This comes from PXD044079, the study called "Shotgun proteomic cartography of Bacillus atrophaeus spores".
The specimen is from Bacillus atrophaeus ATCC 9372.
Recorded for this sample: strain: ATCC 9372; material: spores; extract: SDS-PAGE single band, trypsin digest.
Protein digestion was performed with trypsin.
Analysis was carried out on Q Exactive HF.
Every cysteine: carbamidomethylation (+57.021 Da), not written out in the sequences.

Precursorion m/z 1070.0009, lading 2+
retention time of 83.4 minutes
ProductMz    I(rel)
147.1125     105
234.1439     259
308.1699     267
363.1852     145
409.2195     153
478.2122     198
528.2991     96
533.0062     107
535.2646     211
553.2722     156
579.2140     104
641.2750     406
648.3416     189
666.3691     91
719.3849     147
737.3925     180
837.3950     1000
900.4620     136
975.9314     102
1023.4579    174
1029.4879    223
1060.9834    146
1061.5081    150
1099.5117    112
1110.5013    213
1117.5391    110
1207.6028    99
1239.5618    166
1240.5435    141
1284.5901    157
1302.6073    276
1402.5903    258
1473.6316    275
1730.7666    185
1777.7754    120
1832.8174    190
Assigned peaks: 147.1125 (y1 +K); 234.1439 (y2 +S); 363.1852 (y3 +E); 478.2122 (y4 +D); 641.2750 (y5 +Y); 837.3950 (y7 +PV); 1023.4579 (y8 +W); 1110.5013 (y9 +S); 1239.5618 (y10 +E); 1402.5903 (y11 +Y); 1473.6316 (y12 +A); 1730.7666 (y15 +GSI); 308.1699 (b3 +LGH); 409.2195 (b4 +T); 553.2722 (b6 +GS); 737.3925 (b8 +IA); 900.4620 (b9 +Y); 1029.4879 (b10 +E); 1302.6073 (b12 +SW); 975.9314 (y17-H2O++); 535.2646 (b6-H2O); 648.3416 (b7-H2O); 719.3849 (b8-H2O); 1284.5901 (b12-H2O); 1060.9834 (prec-H2O++); 1061.5081 (prec-NH3++)
First choice: LGHTGSIAYESWPVYDESK - confident
Theoretical neutral mass: 2137.9956 Da; Mass error: -3.9 ppm; Matched intensity: 83%; From protein: Leucine--tRNA ligase (leuS, A0ABM5M0D6); Location: 720-738; Organism: Bacillus atrophaeus